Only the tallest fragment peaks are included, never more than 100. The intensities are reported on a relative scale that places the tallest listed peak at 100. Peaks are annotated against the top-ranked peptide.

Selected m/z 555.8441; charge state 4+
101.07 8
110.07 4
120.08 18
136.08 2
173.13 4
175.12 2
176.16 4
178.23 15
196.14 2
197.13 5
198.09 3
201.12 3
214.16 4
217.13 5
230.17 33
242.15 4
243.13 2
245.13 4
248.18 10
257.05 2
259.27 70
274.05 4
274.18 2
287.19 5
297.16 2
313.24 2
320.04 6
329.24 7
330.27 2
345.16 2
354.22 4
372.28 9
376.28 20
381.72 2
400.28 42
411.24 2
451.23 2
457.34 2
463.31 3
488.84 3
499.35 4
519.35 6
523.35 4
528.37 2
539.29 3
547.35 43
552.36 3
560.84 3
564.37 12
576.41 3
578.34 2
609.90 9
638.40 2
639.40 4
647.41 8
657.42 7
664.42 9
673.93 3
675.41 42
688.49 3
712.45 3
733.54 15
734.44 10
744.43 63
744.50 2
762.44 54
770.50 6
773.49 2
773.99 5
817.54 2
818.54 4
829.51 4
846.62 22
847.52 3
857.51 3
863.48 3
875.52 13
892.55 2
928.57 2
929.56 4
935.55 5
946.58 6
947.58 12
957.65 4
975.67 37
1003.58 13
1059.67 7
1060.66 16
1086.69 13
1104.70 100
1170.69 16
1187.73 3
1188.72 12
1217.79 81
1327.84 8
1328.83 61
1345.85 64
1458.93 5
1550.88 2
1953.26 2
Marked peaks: 376.28 is y1 +K(tmt), 733.54 is y2 +K(tmt), 846.62 is y3 +L, 975.67 is y4 +E, 1104.70 is y5 +E, 1217.79 is y6 +I, 1345.85 is y7 +Q, 1458.93 is y8 +L, 773.49 is y9(2+) +S, 287.19 is b1 +(tmt)-G, 400.28 is b2 +I, 547.35 is b3 +F, 675.41 is b4 +Q, 762.44 is b5 +S, 875.52 is b6 +L, 1003.58 is b7 +Q, 957.65 is y4-H2O, 1086.69 is y5-H2O, 1327.84 is y7-H2O, 1328.83 is y7-NH3, 664.42 is y7-H2O(2+), 744.43 is b5-H2O, 857.51 is b6-H2O, 372.28 is a2, 519.35 is a3, 647.41 is a4, 734.44 is a5, 847.52 is a6, 173.13 is internal-SL-CO, 201.12 is internal-SL, 214.16 is internal-LQ-CO, 242.15 is internal-LQ, 243.13 is internal-IE, 101.07 is Q immonium, 120.08 is F immonium, 230.17 is cleaved tag
Hits:
  (tmt)-GIFQSLQIEELK(tmt)K(tmt), very high, 99%
Error: -1.1 ppm; Explained intensity: 70%; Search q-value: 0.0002; Protein's organism: Bacillus subtilis; Observed mass: 2219.347 Da

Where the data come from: This sample is of Bacillus subtilis PY79 origin. Recorded for this sample: strain: PY79; material: mature spores; extract: high pH reversed-phase peptide fraction; fraction: 7. Peptides were produced with trypsin as the protease. Analysis was carried out on Orbitrap Fusion.